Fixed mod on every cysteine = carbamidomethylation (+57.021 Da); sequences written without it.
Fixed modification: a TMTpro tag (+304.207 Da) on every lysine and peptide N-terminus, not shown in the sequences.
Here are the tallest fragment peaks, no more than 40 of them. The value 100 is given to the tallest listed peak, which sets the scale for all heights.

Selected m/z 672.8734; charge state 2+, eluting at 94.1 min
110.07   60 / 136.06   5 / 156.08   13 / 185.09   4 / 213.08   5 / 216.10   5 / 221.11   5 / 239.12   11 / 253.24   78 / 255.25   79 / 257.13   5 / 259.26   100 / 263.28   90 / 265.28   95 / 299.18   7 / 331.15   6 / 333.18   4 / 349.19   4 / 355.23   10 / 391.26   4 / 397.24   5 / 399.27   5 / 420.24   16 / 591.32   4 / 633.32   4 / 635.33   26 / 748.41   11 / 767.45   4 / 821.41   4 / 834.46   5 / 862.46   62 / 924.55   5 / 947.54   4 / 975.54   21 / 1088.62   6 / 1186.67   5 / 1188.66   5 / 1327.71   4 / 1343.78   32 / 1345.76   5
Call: DNTINLIHT 99%
Modified residues: only the fixed ones | Precursor mass error: -3.5 ppm | Bonds covered: 6 of 8 | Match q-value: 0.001 | Protein: Arp2/3 complex 34 kDa subunit (Arpc2, A0A8C2MSM0) | Taxon: Cricetulus griseus | Neutral mass: 1343.732 Da | Termini: one end was not made by the enzyme
Matched peaks:
mz,ion
257.13,y2
420.24,b1
635.33,b3
748.41,b4
862.46,b5
975.54,b6
1088.62,b7
239.12,y2-H2O
397.24,y7-H2O²⁺
834.46,a5
110.07,imm H

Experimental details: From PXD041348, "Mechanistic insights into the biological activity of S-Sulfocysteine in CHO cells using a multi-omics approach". The sample originates from Cricetulus griseus. Experimental condition: run type: fraction series; strain: CHO-K1 GS; material: cells; extract: tryptic peptides, high pH reversed-phase fraction; fraction: fraction 2. Enzyme: trypsin. Tandem mass spectra were obtained on timsTOF Pro.